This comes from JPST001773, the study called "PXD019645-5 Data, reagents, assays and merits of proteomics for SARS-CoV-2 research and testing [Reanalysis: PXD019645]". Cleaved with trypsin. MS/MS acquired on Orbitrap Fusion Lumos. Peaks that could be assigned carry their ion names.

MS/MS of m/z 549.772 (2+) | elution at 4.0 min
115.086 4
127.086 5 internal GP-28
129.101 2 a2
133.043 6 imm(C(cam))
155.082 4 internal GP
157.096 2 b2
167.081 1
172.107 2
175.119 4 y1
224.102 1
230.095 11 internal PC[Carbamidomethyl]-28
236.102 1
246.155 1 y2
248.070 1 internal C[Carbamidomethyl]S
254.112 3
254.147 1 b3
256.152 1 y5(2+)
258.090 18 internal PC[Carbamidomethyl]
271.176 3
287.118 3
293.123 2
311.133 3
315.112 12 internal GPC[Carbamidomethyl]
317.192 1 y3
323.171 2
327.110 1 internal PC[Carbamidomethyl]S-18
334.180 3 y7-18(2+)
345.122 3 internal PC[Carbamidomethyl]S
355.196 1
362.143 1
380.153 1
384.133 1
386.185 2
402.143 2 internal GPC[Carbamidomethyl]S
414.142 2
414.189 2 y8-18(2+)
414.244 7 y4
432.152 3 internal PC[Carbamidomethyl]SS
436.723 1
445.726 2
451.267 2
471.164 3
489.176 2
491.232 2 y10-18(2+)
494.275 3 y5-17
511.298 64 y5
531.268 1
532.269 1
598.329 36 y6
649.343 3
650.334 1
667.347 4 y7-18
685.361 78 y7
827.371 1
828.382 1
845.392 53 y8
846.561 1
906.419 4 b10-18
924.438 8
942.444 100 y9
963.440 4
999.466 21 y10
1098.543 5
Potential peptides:
#1 VGPC[Carbamidomethyl]SSPPAAR - 99%
Modified residues: carbamidomethylation on C4
Molecular formula: C45H75N15O15S
Theoretical neutral mass: 1097.5288 Da
Explained intensity: 87%
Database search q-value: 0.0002
Stretches of unproven order: none